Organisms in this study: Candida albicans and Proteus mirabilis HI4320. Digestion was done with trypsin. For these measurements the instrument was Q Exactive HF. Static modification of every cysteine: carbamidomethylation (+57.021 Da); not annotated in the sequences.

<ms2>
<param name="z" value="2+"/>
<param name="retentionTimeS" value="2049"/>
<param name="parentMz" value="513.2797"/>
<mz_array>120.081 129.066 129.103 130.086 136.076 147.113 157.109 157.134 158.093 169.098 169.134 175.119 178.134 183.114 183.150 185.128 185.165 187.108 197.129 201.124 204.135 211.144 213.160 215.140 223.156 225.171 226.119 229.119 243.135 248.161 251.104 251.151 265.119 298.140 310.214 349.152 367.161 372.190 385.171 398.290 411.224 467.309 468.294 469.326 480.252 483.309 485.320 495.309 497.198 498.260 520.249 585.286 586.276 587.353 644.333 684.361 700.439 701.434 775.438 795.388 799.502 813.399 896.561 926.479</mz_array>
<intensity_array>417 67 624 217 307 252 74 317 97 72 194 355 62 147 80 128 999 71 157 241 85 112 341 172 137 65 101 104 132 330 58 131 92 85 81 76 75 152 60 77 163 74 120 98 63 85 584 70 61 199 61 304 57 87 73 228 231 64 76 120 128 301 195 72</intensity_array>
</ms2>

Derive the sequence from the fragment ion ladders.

Precursor record: m/z 513.2797 | charge 2+ | neutral mass 1024.545 Da.

The y ions, taken from the C-terminus, build up from water plus a proton (19.018):
y1 147.113: +128.095 = K
y2 248.161: +101.048 = T
y3 411.224: +163.063 = Y
y4 498.260: +87.036 = S
y5 585.286: +87.026 = S
y6 684.361: +99.075 = V
y7 813.399: +129.038 = E
y8 926.479: +113.080 = L/I
MH+ exceeds the last y ion by 99.07, corresponding to V

The matched peptide is VLEVSSYTK, calculated mass 1024.544 Da. Note that the steps do not separate L from I.

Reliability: secure
Fragment annotation: y1 +K 147.113, y2 +T 248.161, y3 +Y 411.224, y4 +S 498.260, y5 +S 585.286, y6 +V 684.361, y7 +E 813.399, y8 +L 926.479, b2 +VL 213.160, y1-H2O 129.103, y1-NH3 130.086, y4-H2O 480.252, y7-H2O 795.388, a2 185.165, Y immonium 136.076